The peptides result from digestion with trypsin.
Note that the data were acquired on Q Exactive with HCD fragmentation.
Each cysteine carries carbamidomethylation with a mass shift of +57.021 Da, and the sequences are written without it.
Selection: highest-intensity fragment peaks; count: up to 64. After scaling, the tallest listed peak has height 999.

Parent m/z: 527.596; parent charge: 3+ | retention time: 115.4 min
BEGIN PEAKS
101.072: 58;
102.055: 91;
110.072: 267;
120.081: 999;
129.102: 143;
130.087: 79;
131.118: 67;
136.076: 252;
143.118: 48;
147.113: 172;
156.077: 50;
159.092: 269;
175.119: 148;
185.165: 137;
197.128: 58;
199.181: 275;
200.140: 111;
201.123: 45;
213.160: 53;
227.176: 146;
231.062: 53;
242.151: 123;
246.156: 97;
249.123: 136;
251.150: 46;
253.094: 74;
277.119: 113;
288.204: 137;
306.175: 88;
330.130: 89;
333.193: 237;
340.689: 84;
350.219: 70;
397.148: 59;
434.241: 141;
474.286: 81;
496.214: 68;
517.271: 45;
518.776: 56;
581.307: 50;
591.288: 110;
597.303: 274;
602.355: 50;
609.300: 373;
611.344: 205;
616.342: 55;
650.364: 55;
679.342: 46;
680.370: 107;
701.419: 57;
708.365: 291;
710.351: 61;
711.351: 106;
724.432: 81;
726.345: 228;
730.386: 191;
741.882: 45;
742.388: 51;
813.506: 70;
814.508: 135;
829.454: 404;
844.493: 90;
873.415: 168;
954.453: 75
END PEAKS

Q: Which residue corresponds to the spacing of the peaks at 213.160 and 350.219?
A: With a residue mass of 137.059, histidine (H) matches the gap of 137.059.

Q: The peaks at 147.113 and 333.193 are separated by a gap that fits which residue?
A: Here the gap is 186.080, a match for tryptophan (W) with its residue mass of 186.079.

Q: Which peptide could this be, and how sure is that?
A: VLHDSGVFEYTWK, secure, 99%

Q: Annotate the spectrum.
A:
120.081  imm(F)
609.300  b6
708.365  b7
597.303  y4
159.092  imm(W)
110.072  imm(H)
136.076  imm(Y)
333.193  y2
726.345  y5
147.113  y1
873.415  y6
129.102  y1-H2O
434.241  y3
185.165  a2
249.123  int. FE-CO
277.119  int. FE
591.288  b6-H2O
680.370  a7
102.055  imm(E)
130.087  y1-NH3
253.094  int. HD
350.219  b3
397.148  int. HDSG
213.160  b2
581.307  a6
251.150  int. LH

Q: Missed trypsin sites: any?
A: No missed sites.

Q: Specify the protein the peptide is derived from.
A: URB1 ribosome biosis homolog (URB1, A0A8V0Y8Q5, Gallus gallus), residues 671 to 683.

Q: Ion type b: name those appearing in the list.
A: b2, b3, b6 and b7.